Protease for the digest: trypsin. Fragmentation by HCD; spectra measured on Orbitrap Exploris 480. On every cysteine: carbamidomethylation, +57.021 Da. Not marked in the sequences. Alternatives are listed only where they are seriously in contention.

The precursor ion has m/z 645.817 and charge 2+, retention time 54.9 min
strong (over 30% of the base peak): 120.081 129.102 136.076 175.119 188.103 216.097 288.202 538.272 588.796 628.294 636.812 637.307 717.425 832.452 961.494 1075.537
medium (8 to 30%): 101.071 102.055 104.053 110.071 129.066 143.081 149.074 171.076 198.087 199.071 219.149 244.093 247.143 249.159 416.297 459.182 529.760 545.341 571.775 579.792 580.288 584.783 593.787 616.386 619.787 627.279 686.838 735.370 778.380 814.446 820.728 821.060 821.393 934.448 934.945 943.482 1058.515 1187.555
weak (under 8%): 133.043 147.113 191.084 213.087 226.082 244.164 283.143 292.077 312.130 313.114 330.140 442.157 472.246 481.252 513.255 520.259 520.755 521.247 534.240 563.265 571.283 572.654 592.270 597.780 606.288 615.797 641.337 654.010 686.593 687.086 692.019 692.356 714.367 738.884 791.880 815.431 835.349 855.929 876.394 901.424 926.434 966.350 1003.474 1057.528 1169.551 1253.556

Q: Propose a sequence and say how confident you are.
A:
  NTNEDTAEKLR | 99%

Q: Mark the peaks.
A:
y9: 1075.537
precursor-NH3^2: 637.307
b2: 216.097
y7: 832.452
a2: 188.103
y8: 961.494
y6: 717.425
y10^2: 588.796
y9^2: 538.272
y2: 288.202
precursor-H2O^2: 636.812
y1: 175.119
y9-NH3: 1058.515
y3: 416.297
b2-H2O: 198.087
immonium E: 102.055
y4: 545.341
y10-NH3^2: 580.288
y10-H2O^2: 579.792
int(NE): 244.093
y8-H2O: 943.482
b4: 459.182
b2-NH3: 199.071
y9-NH3^2: 529.760
y7-H2O: 814.446
b4-NH3: 442.157
y7-NH3: 815.431
y8^2: 481.252
b3: 330.140
y8-H2O^2: 472.246
int(NE-H2O): 226.082
y9-H2O: 1057.528
b3-NH3: 313.114
b3-H2O: 312.130

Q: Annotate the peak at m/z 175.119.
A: m/z 175.119 represents y1, namely the last residue (R), charge 1+.

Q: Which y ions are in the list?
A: y1, y2, y3, y4, y6, y7, y8, y9 and y10.